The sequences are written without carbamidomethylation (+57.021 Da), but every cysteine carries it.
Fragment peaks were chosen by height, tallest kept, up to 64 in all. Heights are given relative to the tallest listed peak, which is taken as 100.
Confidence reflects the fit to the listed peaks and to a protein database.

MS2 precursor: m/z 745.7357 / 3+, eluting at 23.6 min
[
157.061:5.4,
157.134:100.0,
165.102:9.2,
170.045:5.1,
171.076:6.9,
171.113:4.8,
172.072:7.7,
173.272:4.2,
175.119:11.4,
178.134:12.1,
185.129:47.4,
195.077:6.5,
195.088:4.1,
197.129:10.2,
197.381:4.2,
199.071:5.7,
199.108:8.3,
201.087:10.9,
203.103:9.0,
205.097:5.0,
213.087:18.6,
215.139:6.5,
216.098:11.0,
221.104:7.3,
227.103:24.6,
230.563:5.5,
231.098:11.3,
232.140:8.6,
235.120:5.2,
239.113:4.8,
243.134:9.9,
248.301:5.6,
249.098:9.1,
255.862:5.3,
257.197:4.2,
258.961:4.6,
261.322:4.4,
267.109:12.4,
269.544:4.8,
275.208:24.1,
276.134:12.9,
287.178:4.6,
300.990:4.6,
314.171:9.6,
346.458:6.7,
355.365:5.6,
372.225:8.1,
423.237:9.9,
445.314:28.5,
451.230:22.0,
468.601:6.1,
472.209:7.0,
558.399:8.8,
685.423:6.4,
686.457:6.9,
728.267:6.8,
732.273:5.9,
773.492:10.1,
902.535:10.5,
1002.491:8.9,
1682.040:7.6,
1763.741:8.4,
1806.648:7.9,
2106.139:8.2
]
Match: LAEHPEIETEAIESQIGLKK
Assignment confidence: 0.90
PTMs: none | Calculated monoisotopic mass: 2234.1794 Da | Explained intensity: 64% | Bond coverage: 9 of 19 | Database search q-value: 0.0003 | Measured neutral mass: 2234.185 Da | Residues whose order the peaks leave open: L1-A2, P5-I12, G17-L18
Peaks accounted for:
157.134  a2
171.113  internal-IG
185.129  b2
199.108  internal-PE-CO
201.087  internal-AE
203.103  internal-ET-CO
213.087  internal-ET-H2O
215.139  internal-EI-CO
216.098  internal-SQ
227.103  internal-PE
231.098  internal-ET
235.120  internal-HP
239.113  internal-EH-CO
243.134  internal-EI
249.098  internal-EH-H2O
257.197  y2-H2O
267.109  internal-EH
275.208  y2
314.171  b3
423.237  a4
445.314  y4
451.230  b4
558.399  y5
686.457  y6
773.492  y7
902.535  y8
1002.491  b9-H2O

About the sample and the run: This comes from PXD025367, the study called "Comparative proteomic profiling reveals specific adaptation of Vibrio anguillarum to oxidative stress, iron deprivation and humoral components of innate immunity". Biological source: Vibrio anguillarum. Proteolytic enzyme: trypsin. Tandem mass spectra were obtained on Q Exactive by means of HCD fragmentation.